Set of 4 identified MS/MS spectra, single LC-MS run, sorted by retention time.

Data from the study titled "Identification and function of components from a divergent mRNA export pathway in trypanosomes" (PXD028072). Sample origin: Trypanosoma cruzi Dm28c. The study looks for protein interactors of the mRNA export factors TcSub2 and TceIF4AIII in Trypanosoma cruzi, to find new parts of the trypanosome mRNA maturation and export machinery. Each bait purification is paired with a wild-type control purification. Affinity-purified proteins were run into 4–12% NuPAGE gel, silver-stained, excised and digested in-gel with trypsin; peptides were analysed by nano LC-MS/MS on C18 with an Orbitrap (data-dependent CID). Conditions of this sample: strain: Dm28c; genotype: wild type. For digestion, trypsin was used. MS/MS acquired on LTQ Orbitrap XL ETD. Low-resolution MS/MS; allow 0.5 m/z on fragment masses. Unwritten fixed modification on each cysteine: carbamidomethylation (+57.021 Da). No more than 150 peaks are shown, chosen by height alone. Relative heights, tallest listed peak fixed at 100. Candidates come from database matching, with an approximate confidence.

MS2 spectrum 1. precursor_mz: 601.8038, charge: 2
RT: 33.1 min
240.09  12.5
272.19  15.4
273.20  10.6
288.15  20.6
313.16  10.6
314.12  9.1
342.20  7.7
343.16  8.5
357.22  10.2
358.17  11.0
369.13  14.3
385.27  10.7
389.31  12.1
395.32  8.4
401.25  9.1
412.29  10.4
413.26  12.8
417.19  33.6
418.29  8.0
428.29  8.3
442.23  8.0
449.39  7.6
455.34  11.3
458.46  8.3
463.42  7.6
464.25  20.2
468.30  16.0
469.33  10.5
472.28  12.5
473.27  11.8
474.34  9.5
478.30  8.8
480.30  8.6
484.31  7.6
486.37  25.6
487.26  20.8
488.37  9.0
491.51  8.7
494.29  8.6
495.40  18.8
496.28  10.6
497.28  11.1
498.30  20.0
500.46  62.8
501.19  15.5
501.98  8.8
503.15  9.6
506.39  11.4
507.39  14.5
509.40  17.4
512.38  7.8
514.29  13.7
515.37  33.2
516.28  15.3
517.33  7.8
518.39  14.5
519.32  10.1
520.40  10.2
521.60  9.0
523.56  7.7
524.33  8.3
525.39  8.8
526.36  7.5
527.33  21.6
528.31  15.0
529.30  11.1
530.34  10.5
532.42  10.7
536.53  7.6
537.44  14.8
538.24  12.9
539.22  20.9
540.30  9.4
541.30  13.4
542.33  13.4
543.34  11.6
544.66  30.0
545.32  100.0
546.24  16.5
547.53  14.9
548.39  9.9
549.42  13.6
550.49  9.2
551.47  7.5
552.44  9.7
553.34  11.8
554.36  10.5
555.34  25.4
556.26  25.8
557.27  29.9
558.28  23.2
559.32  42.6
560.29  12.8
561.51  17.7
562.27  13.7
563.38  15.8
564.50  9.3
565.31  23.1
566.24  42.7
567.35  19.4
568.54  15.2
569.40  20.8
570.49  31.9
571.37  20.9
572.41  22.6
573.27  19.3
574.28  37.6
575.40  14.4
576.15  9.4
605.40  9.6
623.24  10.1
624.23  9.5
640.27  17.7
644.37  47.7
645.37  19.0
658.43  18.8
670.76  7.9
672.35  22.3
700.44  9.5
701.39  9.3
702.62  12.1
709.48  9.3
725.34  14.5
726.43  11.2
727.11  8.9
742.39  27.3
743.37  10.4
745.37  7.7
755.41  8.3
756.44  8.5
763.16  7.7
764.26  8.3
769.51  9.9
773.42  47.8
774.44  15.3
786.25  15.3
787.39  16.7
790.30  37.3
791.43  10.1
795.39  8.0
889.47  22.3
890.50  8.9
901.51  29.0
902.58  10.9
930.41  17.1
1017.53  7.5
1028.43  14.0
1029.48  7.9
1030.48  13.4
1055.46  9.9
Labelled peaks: 288.15 y2, 417.19 y3, 418.29 y3 M+1, 527.33 y4-H2O, 545.32 y4, 546.24 y4 M+1, 559.32 b5, 560.29 b5 M+1, 566.24 y9++, 640.27 b6-H2O, 644.37 y5, 645.37 y5 M+1, 773.42 y6, 774.44 y6 M+1, 901.51 y7, 902.58 y7 M+1, 1028.43 b9, 1029.48 b9 M+1, 1030.48 y8
Ranked matches:
#1 ATEQEVQELR, 0.99
Chemical formula: C49H83N15O20
Theoretical neutral mass: 1201.5939 Da
Explained intensity: 22%
Stretches of unproven order: none

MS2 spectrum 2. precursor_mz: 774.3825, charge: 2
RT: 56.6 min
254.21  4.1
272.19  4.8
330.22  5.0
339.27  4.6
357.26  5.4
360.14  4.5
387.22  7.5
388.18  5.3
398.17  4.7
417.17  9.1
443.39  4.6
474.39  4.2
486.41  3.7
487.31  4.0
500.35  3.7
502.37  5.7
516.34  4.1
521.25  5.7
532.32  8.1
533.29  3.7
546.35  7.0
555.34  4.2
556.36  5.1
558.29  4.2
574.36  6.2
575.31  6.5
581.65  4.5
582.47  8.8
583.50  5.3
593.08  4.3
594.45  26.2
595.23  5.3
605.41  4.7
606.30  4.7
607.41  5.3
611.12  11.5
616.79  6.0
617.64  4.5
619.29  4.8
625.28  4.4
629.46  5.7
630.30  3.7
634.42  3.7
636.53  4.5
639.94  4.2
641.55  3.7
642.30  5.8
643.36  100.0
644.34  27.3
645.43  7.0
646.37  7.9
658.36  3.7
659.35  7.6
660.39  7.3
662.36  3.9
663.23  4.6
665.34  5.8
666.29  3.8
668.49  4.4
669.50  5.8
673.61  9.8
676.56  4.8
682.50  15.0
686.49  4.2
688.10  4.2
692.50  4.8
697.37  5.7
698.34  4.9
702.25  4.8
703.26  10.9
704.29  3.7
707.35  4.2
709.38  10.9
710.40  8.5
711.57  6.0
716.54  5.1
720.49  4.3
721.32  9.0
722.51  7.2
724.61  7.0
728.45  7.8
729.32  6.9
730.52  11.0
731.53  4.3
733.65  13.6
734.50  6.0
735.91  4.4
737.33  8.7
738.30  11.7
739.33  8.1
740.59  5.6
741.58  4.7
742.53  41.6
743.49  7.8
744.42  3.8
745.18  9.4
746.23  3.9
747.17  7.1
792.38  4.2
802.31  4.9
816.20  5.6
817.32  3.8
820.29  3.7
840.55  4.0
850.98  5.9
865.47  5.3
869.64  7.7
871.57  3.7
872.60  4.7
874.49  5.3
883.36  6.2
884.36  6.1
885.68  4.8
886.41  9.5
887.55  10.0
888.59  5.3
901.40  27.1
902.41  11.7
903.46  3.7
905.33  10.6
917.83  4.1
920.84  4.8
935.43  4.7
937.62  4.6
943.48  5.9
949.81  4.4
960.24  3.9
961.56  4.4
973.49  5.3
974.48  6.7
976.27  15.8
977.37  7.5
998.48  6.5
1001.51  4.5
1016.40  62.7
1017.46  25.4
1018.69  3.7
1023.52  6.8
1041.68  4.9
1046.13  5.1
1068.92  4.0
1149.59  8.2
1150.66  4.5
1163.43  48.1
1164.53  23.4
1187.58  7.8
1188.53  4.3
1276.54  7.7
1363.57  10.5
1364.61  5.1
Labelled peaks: 272.19 b3, 417.17 y3, 532.32 b5, 533.29 b5 M+1, 582.47 y9++, 625.28 y5-H2O, 643.36 y5, 644.34 y5 M+1, 682.50 y11++, 883.36 y7-H2O, 901.40 y7, 902.41 y7 M+1, 905.33 b8, 1016.40 y8, 1017.46 y8 M+1, 1163.43 y9, 1164.53 y9 M+1, 1276.54 y10, 1363.57 y11, 1364.61 y11 M+1
Ranked matches:
#1 IASLFDEEPELER, 0.99
Chemical formula: C68H106N16O25
Theoretical neutral mass: 1546.7515 Da
Explained intensity: 34%
Stretches of unproven order: I1-A2, P9-E10, L11-R13

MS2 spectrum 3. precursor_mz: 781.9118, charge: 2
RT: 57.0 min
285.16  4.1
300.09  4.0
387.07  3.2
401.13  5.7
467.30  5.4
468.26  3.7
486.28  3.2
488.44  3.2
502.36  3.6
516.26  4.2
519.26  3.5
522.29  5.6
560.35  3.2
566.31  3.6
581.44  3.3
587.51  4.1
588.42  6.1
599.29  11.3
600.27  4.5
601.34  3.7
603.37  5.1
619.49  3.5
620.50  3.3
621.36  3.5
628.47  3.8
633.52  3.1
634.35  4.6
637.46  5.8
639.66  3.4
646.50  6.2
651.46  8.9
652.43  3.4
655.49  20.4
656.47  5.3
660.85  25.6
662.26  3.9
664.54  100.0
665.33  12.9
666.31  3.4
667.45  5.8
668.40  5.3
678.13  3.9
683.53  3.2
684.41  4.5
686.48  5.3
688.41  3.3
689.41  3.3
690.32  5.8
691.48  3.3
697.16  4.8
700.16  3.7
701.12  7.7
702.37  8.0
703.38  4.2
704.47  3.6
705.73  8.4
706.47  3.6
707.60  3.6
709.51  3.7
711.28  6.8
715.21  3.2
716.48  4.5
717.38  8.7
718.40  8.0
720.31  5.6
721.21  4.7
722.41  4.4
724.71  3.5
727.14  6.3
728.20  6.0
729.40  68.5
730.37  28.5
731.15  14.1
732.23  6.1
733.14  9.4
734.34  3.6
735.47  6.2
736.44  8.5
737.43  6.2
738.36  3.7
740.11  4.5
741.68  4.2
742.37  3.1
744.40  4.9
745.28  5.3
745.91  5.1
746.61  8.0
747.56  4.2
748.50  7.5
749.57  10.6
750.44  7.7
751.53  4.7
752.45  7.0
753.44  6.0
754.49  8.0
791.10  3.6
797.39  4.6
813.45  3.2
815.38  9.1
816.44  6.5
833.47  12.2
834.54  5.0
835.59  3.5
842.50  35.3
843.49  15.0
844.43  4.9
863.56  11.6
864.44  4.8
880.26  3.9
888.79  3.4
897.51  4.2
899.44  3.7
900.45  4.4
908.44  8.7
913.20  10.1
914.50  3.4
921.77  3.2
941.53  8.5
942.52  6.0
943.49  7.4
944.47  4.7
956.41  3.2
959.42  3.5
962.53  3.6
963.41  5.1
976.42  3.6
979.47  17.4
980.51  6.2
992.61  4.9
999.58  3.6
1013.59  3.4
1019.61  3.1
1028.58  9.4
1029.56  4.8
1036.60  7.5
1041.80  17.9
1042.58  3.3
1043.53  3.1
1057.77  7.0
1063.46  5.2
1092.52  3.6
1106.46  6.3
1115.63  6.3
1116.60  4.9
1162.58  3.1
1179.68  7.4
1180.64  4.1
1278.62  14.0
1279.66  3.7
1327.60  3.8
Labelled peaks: 285.16 b3, 522.29 y4, 637.46 b7-H2O, 651.46 y5, 652.43 y5 M+1, 655.49 b7, 656.47 b7 M+1, 908.44 y7, 979.47 y8, 980.51 y8 M+1, 1041.80 b10, 1179.68 y10, 1180.64 y10 M+1, 1278.62 y11, 1279.66 y11 M+1
Ranked matches:
#1 NAVVSIAQEEFLSR, 0.90
Chemical formula: C68H111N19O23
Theoretical neutral mass: 1561.8100 Da
Explained intensity: 12%
Stretches of unproven order: N1-V3, S5-I6, Q8-E9, F11-R14

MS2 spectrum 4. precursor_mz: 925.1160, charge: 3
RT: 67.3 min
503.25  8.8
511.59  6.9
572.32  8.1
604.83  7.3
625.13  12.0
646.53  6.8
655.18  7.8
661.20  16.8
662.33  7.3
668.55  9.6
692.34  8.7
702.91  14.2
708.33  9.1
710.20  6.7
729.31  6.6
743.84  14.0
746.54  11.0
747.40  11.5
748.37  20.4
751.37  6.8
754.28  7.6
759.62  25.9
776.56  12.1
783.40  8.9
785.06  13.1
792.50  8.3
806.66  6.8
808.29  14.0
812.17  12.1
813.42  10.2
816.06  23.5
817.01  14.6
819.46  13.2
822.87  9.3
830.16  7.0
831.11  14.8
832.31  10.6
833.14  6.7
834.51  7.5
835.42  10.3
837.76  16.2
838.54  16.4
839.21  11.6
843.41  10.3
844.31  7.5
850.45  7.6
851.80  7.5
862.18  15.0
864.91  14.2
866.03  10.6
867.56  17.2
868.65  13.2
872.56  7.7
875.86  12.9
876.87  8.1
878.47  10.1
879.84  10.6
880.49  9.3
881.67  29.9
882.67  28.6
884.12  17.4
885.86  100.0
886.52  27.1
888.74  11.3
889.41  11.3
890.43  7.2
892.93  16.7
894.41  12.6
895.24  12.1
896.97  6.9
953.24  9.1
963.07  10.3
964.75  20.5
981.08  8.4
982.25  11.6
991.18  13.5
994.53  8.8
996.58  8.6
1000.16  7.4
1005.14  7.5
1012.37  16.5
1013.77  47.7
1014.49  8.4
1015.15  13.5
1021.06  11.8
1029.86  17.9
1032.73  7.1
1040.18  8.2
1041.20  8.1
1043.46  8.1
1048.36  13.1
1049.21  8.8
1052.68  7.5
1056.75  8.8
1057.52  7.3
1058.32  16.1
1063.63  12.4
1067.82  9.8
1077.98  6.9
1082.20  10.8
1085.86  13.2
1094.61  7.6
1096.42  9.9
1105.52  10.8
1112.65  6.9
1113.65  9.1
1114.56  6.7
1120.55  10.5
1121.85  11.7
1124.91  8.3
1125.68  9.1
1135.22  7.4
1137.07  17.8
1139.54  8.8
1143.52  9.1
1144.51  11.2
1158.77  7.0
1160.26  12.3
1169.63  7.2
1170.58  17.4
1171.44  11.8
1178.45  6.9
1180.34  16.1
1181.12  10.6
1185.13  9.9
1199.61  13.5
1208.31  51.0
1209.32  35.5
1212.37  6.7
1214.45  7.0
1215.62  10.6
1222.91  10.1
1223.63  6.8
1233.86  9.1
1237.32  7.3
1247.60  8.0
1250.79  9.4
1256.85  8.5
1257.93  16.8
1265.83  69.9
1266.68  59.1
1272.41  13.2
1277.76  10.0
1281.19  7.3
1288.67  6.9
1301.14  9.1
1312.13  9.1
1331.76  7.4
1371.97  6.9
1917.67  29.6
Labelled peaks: 503.25 y5, 661.20 y7, 662.33 y7 M+1, 702.91 b13++, 729.31 b7-H2O, 747.40 b7, 748.37 y8, 759.62 b14++, 816.06 b15++, 872.56 b16-H2O++, 881.67 b16++, 963.07 b17++, 1012.37 y10, 1013.77 b18++ or y19++, 1143.52 y11, 1169.63 y22++, 1208.31 b23++, 1265.83 b24++
Ranked matches:
#1 HAINIPTDNDIEALIMYTSGTSGDPK, 0.99
Chemical formula: C119H189N31O43S
Theoretical neutral mass: 2772.3276 Da
Explained intensity: 20%
Stretches of unproven order: H1-N4, I5-T7, D8-A13, G20-T21, S22-G23, P25-K26